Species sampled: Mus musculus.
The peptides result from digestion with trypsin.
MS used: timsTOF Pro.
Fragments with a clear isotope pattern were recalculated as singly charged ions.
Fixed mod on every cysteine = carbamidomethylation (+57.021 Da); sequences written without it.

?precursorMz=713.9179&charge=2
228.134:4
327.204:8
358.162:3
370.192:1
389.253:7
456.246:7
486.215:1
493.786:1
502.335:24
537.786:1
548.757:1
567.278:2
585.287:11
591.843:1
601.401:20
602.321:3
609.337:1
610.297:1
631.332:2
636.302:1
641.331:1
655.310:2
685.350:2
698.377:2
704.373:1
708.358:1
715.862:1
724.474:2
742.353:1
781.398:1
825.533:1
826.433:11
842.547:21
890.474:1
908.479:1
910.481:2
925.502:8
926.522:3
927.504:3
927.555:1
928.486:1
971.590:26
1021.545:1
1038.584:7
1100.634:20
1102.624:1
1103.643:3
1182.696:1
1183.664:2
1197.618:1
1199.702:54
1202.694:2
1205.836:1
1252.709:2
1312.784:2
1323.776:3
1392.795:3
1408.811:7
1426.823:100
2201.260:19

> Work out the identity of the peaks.
228.134 b2, 327.204 b3, 358.162 int. VEE, 389.253 y2, 456.246 b4, 502.335 y3, 567.278 b5-H2O, 585.287 b5, 591.843 y9-NH3^2, 601.401 y4, 826.433 b7, 842.547 y6, 908.479 b8-NH3, 925.502 b8, 971.590 y7, 1038.584 b9, 1100.634 y8, 1199.702 y9, 1252.709 b10, 1312.784 y10, 1426.823 precursor

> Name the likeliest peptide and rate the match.
1) NIVEEQLVLK(hib)R 90%

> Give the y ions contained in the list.
y2, y3, y4, y6, y7, y8, y9 and y10.

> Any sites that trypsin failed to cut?
No missed cleavages.